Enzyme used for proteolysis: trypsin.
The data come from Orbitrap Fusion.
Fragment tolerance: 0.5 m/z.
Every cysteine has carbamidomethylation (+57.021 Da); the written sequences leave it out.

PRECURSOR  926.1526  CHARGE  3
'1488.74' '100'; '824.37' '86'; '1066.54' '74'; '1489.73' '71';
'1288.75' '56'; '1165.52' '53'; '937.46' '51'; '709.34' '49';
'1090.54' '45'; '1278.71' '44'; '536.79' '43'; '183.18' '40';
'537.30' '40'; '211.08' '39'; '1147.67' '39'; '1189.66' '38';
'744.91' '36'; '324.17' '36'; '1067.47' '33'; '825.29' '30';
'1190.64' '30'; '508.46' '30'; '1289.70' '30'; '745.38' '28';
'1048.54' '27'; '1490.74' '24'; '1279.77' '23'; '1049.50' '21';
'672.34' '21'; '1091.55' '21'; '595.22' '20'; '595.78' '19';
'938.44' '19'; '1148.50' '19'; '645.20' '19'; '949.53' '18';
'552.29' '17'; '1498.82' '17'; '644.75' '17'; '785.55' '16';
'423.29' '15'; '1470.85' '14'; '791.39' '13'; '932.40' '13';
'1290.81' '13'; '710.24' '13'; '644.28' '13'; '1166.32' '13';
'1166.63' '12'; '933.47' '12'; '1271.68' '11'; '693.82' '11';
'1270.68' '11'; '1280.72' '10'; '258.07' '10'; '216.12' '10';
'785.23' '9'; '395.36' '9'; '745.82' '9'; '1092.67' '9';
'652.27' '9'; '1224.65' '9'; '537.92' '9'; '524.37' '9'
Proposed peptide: unidentified
Measured neutral mass: 2775.436 Da